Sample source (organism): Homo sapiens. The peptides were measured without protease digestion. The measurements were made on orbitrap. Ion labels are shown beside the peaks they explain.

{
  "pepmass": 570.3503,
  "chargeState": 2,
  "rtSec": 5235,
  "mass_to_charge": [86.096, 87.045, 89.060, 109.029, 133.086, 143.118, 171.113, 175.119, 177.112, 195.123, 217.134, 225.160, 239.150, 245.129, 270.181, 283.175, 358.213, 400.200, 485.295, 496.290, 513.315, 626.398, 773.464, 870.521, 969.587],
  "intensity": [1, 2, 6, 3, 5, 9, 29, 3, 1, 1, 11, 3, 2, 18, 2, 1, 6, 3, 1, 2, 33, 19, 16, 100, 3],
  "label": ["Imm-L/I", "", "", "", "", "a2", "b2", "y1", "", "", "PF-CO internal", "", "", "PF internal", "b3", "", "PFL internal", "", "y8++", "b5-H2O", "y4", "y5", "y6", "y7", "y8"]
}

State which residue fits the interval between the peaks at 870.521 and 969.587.
The spacing of 99.066 matches valine (V), whose residue mass is 99.068.

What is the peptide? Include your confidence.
{"AVVPFLPLQR": "very high, 99%"}

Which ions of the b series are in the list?
b2 and b3.